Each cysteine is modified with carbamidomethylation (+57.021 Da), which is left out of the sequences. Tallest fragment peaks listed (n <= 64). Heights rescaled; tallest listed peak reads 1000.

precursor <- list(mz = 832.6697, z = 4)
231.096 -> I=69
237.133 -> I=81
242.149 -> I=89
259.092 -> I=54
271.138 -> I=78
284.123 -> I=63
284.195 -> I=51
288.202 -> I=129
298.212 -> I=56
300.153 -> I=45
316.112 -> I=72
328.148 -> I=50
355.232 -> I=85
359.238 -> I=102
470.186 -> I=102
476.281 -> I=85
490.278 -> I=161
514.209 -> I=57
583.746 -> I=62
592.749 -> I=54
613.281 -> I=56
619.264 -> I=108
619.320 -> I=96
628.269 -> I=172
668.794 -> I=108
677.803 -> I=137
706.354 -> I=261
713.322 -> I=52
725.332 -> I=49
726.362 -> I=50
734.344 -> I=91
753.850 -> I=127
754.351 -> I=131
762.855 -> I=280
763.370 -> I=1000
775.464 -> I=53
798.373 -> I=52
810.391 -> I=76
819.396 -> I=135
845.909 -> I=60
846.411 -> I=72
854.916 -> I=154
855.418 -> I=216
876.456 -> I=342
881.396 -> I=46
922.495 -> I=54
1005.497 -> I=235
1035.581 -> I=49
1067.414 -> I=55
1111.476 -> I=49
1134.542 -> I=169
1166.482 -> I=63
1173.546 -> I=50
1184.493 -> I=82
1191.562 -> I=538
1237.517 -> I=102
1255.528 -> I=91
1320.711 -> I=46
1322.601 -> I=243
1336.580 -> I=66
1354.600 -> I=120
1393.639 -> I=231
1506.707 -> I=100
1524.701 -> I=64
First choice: ETAADMGSHQGVAVLGIALIAMGEEIGSEMALR
Confidence: strong, 90%
Modified residues: none
Calculated monoisotopic mass: 3326.6309 Da
Precursor error: +5.6 ppm
Intensity explained: 87%
Backbone bonds with an ion: 20 of 32
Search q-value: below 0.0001
Source protein: 26S proteasome non-ATPase regulatory subunit 2 (PSMD2, A0A671XJV0)
Position in protein: 639-671
Neutral mass: 3326.650 Da
Order taken from the database: E1-T2, A3-V12, L32-R33
Annotation:
231.096,b2
242.149,int(GIA)
259.092,int(EE)
284.123,b3-H2O
284.195,int(AVL)
288.202,y2
298.212,int(IAL)
300.153,int(EIG)
316.112,int(GEE)
355.232,int(LGIA)
359.238,y3
470.186,b5-H2O
490.278,y4
583.746,b12-H2O++
592.749,b12++
619.264,b13-H2O++
619.320,y5
628.269,b13++
668.794,b14-H2O++
677.803,b14++
706.354,y6
734.344,b15++
753.850,b16-H2O++
754.351,b16-H2O++ isotope
762.855,b16++
763.370,y7
810.391,b17-H2O++
819.396,b17++
845.909,b18-H2O++
846.411,b18-H2O++ isotope
854.916,b18++
855.418,b18++ isotope
876.456,y8
1005.497,y9
1067.414,b11-H2O
1134.542,y10
1166.482,b12-H2O
1173.546,y11-H2O
1184.493,b12
1191.562,y11
1237.517,b13-H2O
1255.528,b13
1322.601,y12
1336.580,b14-H2O
1354.600,b14
1393.639,y13
1524.701,b16

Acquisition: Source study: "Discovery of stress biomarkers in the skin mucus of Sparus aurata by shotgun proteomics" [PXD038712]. Species sampled: Sparus aurata. Sample conditions: material: skin mucus; treatment: hypoxia. Proteins were cut into peptides with trypsin. Instrument: Q Exactive.